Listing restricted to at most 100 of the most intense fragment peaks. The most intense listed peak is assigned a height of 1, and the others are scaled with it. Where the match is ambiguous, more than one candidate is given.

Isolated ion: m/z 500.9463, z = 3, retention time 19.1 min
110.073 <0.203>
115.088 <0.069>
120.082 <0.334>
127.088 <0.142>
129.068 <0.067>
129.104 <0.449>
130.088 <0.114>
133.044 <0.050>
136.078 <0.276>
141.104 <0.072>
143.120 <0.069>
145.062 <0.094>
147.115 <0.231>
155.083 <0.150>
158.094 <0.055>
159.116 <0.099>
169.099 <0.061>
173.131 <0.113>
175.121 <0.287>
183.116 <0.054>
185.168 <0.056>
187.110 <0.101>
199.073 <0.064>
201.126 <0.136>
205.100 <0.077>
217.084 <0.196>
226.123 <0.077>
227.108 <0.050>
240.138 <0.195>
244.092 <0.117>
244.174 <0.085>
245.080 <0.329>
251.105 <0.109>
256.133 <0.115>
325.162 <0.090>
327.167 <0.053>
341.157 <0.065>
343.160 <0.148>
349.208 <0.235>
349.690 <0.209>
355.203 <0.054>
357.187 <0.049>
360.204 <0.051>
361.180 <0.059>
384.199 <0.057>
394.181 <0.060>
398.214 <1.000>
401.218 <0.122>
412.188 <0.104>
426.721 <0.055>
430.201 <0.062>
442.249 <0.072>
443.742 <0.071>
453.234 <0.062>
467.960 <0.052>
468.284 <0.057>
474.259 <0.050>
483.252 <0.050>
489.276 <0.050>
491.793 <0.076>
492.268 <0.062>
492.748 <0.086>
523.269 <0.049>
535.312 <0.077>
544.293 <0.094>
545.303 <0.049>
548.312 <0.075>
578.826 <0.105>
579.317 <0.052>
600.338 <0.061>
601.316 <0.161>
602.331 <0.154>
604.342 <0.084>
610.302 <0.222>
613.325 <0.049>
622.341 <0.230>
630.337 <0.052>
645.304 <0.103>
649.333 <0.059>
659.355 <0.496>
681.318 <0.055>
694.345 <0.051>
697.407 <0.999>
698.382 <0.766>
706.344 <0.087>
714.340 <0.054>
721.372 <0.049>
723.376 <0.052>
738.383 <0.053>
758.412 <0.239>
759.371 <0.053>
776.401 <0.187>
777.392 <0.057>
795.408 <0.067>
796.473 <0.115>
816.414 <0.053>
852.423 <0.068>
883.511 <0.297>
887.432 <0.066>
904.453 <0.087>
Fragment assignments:
- y1 +R, 175.121
- y3 +PE, 401.218
- y6 +PAK, 697.407
- y6²⁺, 349.208
- y7 +V, 796.473
- y8 +S, 883.511
- y9²⁺ +V, 491.793
- y10²⁺ +S, 535.312
- y11²⁺ +S, 578.826
- y12²⁺ +S, 622.341
- b2 +GS, 145.062
- y1-NH3, 158.094
- b3-H2O, 240.138
- b4-H2O, 327.167
- int. KPE, 355.203
Possible identities:
1. GSISSSVSVPAKPER [99%]
Theoretical neutral mass: 1499.7944 Da; Mass error: +15.1 ppm; Matched intensity: 22%; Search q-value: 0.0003; From protein: Zinc finger CCCH domain-containing protein 14 (ZC3H14, Q6PJT7); Organism: Homo sapiens; Observed mass: 1499.817 Da

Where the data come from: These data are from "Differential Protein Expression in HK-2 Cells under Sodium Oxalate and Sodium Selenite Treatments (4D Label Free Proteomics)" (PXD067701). organism=Homo sapiens. Protease used: trypsin. The mass spectrometer used was Q Exactive, with HCD as the fragmentation method.